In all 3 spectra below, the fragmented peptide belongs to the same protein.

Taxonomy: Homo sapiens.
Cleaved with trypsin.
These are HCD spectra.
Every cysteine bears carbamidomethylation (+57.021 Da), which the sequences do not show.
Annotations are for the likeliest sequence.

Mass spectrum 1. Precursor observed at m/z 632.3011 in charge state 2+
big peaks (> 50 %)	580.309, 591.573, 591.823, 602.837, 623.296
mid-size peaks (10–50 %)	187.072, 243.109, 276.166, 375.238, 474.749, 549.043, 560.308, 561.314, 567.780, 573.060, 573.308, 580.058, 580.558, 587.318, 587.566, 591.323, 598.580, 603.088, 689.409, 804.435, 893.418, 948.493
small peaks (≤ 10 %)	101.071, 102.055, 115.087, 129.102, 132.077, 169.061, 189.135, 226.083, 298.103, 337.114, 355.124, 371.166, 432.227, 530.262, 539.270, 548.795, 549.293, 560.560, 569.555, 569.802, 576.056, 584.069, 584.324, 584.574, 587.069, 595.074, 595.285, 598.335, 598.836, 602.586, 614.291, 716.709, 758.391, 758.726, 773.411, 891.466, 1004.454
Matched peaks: y1 +R[Methyl] 189.135; y2 +S 276.166; y3 +V 375.238; y4 +W 561.314; y5 +K 689.409; y6 +D 804.435; y7 +S 891.466; y8 +G 948.493; y8 2+ 474.749; y9 2+ +E 539.270; y10 2+ +G 567.780; b2 +EG 187.072; y9-H2O 2+ 530.262; b2-H2O 169.061; b3-H2O 298.103; b4-H2O 355.124; a1 102.055; precursor-H2O 2+ 623.296
ID: EGEGSDKWVSR[Methyl]
P(correct): 0.99

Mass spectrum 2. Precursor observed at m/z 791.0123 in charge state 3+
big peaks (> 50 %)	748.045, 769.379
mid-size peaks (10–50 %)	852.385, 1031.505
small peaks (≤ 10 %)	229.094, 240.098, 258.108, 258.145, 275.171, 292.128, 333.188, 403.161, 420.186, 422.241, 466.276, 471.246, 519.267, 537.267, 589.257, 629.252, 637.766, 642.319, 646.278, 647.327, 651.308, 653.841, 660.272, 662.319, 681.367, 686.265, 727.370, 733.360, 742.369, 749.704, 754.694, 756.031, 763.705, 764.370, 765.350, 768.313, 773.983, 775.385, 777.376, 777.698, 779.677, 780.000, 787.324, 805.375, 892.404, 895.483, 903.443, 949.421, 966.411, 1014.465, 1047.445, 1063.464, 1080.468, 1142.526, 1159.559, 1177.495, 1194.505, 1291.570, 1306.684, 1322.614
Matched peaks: y2 +QK 275.171; y3 +F 422.241; y4 +D 537.267; y5 +N 651.308; y6 +N 765.350; y7 +S 852.385; y8 +N 966.411; y9 +N 1080.468; y10 +N 1194.505; b4 471.246; b6 +GN 642.319; b7 +Y 805.375; b8 +S 892.404; b9 +G 949.421; b10 +N 1063.464; b11 +N 1177.495; b11 2+ 589.257; b12 +N 1291.570; b12 2+ 646.278; y2-NH3 258.145; b12-NH3 2+ 637.766; a7 777.376
ID: GWGR[Methyl]GNYSGNNNNNSNNDFQK
P(correct): 0.99

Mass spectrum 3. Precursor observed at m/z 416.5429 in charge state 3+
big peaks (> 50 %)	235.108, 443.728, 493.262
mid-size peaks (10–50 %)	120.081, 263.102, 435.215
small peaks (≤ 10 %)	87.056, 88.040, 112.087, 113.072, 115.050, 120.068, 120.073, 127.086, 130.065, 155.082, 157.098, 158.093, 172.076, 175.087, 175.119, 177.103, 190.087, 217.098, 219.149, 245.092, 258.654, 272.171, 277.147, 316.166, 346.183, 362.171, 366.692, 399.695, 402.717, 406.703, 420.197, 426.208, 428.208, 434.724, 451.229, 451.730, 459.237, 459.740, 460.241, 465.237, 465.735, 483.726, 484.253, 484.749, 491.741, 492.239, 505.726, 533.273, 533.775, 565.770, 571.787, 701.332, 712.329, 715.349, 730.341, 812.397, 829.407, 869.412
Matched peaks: y1 +R 175.119; y4 +GGG 346.183; y5 2+ +R[Methyl] 258.654; y7 2+ +SE 366.692; y9 2+ +GP 443.728; y10 2+ +V 493.262; b2 +DF 263.102; b3 +V 362.171; y1-NH3 158.093; y7-NH3 715.349; y8-NH3 812.397; y8-NH3 2+ 406.703; y9-H2O 2+ 434.724; y9-NH3 2+ 435.215; y10-H2O 2+ 484.253; y10-NH3 2+ 484.749; b2-H2O 245.092; a1 88.040; a2 235.108; internal GG-CO 87.056; internal GG 115.050; internal GP-CO 127.086; internal GP 155.082; internal VG 157.098; imm R-NH3 112.087; imm F 120.081
ID: DFVGPSER[Methyl]GGGR
P(correct): 0.99

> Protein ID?
Thyroid hormone receptor-associated protein 3 (THRAP3, Q9Y2W1).

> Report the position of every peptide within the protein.
DFVGPSERGGGR (818-829), GWGRGNYSGNNNNNSNNDFQK (842-862), EGEGSDKWVSR (887-897).

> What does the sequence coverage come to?
The sequence coverage is 44 of 955 residues, equal to 5%.